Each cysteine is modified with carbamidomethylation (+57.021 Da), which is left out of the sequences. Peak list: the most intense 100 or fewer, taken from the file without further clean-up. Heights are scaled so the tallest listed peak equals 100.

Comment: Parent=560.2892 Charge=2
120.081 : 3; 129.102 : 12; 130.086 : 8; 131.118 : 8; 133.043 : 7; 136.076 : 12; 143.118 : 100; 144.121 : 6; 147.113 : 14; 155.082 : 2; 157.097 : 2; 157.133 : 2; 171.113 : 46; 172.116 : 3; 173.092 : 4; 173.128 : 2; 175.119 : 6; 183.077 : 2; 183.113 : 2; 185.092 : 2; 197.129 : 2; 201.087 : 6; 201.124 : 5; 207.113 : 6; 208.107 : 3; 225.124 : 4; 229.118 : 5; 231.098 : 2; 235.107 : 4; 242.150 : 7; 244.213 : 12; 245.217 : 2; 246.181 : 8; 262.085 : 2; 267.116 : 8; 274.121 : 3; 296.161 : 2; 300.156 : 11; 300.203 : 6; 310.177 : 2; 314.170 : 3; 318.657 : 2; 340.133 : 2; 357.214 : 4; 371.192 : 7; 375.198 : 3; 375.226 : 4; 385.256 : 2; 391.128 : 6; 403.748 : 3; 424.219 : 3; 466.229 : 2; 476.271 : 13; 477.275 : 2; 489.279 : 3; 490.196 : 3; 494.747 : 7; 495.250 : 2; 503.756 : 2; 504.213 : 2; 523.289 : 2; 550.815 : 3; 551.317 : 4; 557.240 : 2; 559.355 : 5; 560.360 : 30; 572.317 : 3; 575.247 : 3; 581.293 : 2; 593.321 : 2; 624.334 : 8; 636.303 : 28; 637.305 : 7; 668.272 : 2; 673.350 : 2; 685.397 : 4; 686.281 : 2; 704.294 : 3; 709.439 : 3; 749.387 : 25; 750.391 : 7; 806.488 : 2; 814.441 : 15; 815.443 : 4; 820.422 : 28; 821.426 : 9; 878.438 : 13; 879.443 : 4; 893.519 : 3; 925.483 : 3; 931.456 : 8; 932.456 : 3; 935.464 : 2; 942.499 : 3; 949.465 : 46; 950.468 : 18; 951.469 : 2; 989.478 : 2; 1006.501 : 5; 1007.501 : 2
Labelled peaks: 147.11 is y1 +K; 246.18 is y2 +V; 375.23 is y3 +E; 476.27 is y4 +T; 636.30 is y5 +C; 318.66 is y5^2; 749.39 is y6 +L; 375.20 is y6^2; 820.42 is y7 +A; 949.47 is y8 +E; 171.11 is b2 +AV; 300.16 is b3 +E; 371.19 is b4 +A; 129.10 is y1-H2O; 130.09 is y1-NH3; 357.21 is y3-H2O; 931.46 is y8-H2O; 466.23 is y8-H2O^2; 143.12 is a2; 173.09 is int. EA-CO; 183.08 is int. EA-H2O; 201.09 is int. EA; 201.12 is int. VE-CO; 229.12 is int. VE; 231.10 is int. TE; 262.09 is int. CT; 274.12 is int. LC; 296.16 is int. EAL-H2O; 314.17 is int. EAL; 391.13 is int. CTE; 490.20 is int. CTEV; 504.21 is int. LCTE; 133.04 is imm(C(cam)); 144.12 is a2 13C; 172.12 is b2 13C; 477.28 is y4 13C; 637.31 is y5 13C; 750.39 is y6 13C; 821.43 is y7 13C; 932.46 is y8-H2O 13C; 950.47 is y8 13C; 951.47 is y8 13C2
Sequence: AVEALCTEVK
Assignment confidence: confident
Modifications: only the fixed ones; Mass error: -0.3 ppm; Matched intensity: 64%; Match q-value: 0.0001; Protein match: Small ribosomal subunit protein uS10 (EHI_140170, C4M466); Precursor neutral mass: 1118.564 Da

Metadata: The sample derives from Entamoeba histolytica HM-1:IMSS. Recorded for this sample: strain: HM-1:IMSS; material: trophozoites; genotype: HA-EhRacM overexpression; treatment: DSP crosslinking; medium: BIS medium; extract: anti-HA co-immunoprecipitation eluate. The proteins were cleaved with trypsin. Tandem mass spectra were obtained on Orbitrap Fusion Lumos.